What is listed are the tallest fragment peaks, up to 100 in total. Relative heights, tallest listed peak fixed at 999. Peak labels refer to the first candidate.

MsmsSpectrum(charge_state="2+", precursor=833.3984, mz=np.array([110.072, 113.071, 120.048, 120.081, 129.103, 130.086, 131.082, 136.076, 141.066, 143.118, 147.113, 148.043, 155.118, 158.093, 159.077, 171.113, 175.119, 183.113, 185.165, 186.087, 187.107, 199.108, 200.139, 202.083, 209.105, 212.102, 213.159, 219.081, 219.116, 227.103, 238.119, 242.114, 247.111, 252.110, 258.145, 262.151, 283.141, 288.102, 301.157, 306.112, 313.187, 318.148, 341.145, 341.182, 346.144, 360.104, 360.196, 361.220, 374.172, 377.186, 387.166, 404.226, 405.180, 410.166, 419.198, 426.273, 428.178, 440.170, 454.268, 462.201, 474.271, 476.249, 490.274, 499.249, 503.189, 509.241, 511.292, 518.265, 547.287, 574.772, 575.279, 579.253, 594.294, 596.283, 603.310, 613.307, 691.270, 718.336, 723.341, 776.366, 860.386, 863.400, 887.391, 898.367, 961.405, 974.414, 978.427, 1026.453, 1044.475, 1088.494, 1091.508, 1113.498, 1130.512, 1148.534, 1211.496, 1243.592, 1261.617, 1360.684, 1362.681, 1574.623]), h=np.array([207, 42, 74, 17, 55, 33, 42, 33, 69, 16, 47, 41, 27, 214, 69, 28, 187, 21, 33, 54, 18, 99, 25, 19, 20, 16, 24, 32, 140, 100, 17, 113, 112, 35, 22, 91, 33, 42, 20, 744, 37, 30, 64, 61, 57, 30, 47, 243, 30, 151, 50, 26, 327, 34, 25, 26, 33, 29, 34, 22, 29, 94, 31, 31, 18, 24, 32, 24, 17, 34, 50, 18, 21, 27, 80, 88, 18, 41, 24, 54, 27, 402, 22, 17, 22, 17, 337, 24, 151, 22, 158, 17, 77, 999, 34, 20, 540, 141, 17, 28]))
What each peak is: 1148.534 [y_10], 306.112 [b_3], 1261.617 [y_11], 863.400 [y_7], 978.427 [y_8], 405.180 [b_4], 361.220 [y_3], 158.093 [y_1-NH3], 110.072 [Imm-H], 175.119 [y_1], 1091.508 [y_9], 377.186 [a_4], 1360.684 [y_12], 219.116 [M[Oxidation]V-CO internal], 242.114 [b_3-CH4SO], 247.111 [M[Oxidation]V internal], 476.249 [y_4], 262.151 [y_2], 613.307 [y_5], 159.077 [b_2], 141.066 [b_2-H2O], 341.182 [b_4-CH4SO], 776.366 [y_6], 387.166 [b_4-H2O], 360.196 [M[Oxidation]VI internal], 131.082 [a_2], 288.102 [b_3-H2O], 454.268 [b_5-CH4SO], 574.772 [y_10++], 136.076 [Imm-Y], 185.165 [VI-CO internal], 219.081 [AM[Oxidation] internal], 511.292 [b_6-CH4SO], 318.148 [AM[Oxidation]V internal], 171.113 [IG internal], 596.283 [y_5-NH3], 213.159 [VI internal], 518.265 [b_5], 961.405 [y_8-NH3], 187.107 [VS internal], 503.189 [DSYH internal], 143.118 [IG-CO internal]
Best candidate: SAM[Oxidation]VIGIDSYHDVSR (prob. 0.99)
Modifications: oxidation on M3; Elemental formula: C70H112N20O25S; Theoretical neutral mass: 1664.7828 Da; Precursor error: -0.3 ppm; Explained intensity: 75%; Bond coverage: 13 of 14; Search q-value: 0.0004; Observed mass: 1664.782 Da; Stretches of unproven order: S1-A2

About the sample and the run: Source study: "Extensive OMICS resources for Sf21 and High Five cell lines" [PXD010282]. Species in the dataset: Spodoptera frugiperda and Trichoplusia ni. Protein cleavage by trypsin. The peak lists were processed by MaxQuant, which moves fragments of known charge to their 1+ m/z.